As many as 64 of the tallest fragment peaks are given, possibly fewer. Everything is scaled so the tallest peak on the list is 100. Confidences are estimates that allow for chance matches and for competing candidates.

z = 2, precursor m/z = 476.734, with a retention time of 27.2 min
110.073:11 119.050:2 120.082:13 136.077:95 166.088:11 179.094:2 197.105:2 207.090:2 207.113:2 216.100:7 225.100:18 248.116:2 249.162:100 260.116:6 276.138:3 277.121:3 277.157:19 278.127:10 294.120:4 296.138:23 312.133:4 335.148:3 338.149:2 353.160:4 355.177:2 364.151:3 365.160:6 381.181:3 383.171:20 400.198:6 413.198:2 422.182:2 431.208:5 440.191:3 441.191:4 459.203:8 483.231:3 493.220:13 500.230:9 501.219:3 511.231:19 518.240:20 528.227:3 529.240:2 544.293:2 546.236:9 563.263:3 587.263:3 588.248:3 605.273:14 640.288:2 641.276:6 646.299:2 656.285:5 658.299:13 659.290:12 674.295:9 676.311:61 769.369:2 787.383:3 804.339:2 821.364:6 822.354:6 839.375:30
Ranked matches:
#1 LYASHSQF, probability 0.99
Modifications: none | Chemical formula: C44H61N11O13 | Measured neutral mass: 951.453 Da | Residues the ladder does not order: S6-Q7
Peak identities: 166.088 y1, 381.181 y3, 518.240 y4, 605.273 y5, 676.311 y6, 839.375 y7, 277.157 b2, 787.383 b7, 276.138 y2-H2O, 277.121 y2-NH3, 364.151 y3-NH3, 500.230 y4-H2O, 501.219 y4-NH3, 587.263 y5-H2O, 588.248 y5-NH3, 658.299 y6-H2O, 659.290 y6-NH3, 821.364 y7-H2O, 822.354 y7-NH3, 769.369 b7-H2O, 249.162 a2, 197.105 internal SH-CO, 207.090 internal SH-H2O, 216.100 internal SQ, 225.100 internal SH, 278.127 internal ASH-H2O, 294.120 internal SHS-H2O, 296.138 internal ASH, 312.133 internal SHS, 335.148 internal HSQ-H2O, 353.160 internal HSQ, 383.171 internal ASHS, 440.191 internal SHSQ, 459.203 internal YASH, 110.073 immonium H, 120.082 immonium F, 136.077 immonium Y

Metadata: The sample analysed here came from Homo sapiens. Ion dissociation was performed by HCD.